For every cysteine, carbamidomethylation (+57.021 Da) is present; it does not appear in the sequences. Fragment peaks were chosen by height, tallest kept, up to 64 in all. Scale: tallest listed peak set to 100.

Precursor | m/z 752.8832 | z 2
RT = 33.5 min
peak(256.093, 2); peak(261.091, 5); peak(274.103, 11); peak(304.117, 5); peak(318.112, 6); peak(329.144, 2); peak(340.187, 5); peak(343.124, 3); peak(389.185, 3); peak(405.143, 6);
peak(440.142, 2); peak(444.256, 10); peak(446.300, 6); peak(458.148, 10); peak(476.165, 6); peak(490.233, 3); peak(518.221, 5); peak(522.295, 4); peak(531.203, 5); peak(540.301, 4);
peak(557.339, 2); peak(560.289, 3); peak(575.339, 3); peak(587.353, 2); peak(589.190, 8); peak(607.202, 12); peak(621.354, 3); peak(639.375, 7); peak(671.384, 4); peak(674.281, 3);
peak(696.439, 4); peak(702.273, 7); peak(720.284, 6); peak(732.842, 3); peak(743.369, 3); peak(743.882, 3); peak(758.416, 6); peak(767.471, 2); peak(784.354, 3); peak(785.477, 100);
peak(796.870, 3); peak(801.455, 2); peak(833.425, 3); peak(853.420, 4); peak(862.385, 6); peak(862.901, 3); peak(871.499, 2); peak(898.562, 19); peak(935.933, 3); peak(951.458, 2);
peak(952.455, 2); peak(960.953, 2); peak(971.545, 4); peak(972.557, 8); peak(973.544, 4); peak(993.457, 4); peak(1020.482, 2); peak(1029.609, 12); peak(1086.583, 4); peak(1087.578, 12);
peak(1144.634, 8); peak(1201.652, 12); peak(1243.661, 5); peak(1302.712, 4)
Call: SDTGDMIPLESLVK
Reliability: very strong, 99%
Formula: C64H109N15O24S
Bonds covered: 8 of 13
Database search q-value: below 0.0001
Source protein: Efflux transporter, HAE1 family, inner membrane component (MXAN_5032, Q1D2D6)
Species: Myxococcus xanthus
Precursor neutral mass: 1503.752 Da
Residues whose order the peaks leave open: S1-D2, P8-L9, S11-K14
Peak assignments: int. DTG-H2O at 256.093 | int. DTG at 274.103 | b3+ at 304.117 | int. PLE at 340.187 | b4-H2O+ at 343.124 | int. TGDM at 405.143 | y4+ at 446.300 | b5-H2O+ at 458.148 | b5+ at 476.165 | int. PLESL at 540.301 | y5-H2O+ at 557.339 | y5+ at 575.339 | b6-H2O+ at 589.190 | b6+ at 607.202 | int. PLESLV at 639.375 | b7-H2O+ at 702.273 | b7+ at 720.284 | prec-H2O++ at 743.882 | y7-H2O+ at 767.471 | y7+ at 785.477 | y8+ at 898.562 | y9+ at 1029.609 | y10+ at 1144.634 | y11+ at 1201.652 | y12+ at 1302.712

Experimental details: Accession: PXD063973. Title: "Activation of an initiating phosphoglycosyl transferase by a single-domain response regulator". Sample source (organism): Myxococcus xanthus DK 1622. Proteins were proteolysed with trypsin. Tandem mass spectra were obtained on Orbitrap Exploris 480 by means of HCD fragmentation.